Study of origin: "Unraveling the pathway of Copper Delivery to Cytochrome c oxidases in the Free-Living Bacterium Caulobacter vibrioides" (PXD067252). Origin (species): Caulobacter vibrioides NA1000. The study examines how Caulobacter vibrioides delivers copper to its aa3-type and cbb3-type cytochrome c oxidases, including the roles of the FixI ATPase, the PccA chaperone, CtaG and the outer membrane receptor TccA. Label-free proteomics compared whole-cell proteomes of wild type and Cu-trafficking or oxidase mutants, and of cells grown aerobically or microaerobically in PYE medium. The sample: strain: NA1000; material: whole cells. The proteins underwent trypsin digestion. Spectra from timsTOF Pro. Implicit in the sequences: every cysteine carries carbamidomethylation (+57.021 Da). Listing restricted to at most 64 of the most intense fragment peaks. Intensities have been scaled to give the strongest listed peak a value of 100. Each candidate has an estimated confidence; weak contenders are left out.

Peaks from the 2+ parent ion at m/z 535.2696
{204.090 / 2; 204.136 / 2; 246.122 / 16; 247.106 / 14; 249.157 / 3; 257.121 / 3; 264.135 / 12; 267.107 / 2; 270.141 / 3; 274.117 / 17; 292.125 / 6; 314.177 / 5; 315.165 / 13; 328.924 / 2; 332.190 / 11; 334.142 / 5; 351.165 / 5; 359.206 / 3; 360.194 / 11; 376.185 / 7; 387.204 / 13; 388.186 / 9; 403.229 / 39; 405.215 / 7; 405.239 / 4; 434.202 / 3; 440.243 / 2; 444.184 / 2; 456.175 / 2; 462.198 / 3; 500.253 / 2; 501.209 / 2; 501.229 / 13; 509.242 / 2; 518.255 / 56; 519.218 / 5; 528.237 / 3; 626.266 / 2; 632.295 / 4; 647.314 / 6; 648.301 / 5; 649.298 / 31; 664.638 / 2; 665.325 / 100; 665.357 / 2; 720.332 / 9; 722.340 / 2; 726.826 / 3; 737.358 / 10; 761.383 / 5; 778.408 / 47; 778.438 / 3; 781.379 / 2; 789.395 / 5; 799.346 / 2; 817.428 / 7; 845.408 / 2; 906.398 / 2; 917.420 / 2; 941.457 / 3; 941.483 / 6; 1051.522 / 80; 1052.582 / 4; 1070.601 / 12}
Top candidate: QYIFDAQGK (very strong)
PTMs: none
Calculated mass: 1068.5240 Da
Share of listed intensity explained: 63%
Bond coverage: 7 of 8
Protein match: TonB-dependent outer membrane receptor (CCNA_01155, A0A0H3C8S1)
Location: 244-252
Species: Caulobacter vibrioides
Residues whose order the peaks leave open: G8-K9
Fragment matches:
| m/z | ion |
|---|---|
| 204.136 | y2 |
| 264.135 | a2 |
| 274.117 | b2-H2O |
| 292.125 | b2 |
| 315.165 | y3-NH3 |
| 332.190 | y3 |
| 334.142 | internal-FDA |
| 376.185 | internal-IFD |
| 387.204 | b3-H2O |
| 388.186 | b3-NH3 |
| 403.229 | y4 |
| 405.215 | b3 |
| 462.198 | internal-FDAQ |
| 500.253 | y5-H2O |
| 501.229 | y5-NH3 |
| 518.255 | y5 |
| 647.314 | y6-H2O |
| 648.301 | y6-NH3 |
| 649.298 | b5-H2O |
| 665.325 | y6 |
| 720.332 | b6-H2O |
| 761.383 | y7-NH3 |
| 778.408 | y7 |
| 906.398 | b8-NH3 |
| 941.483 | y8 |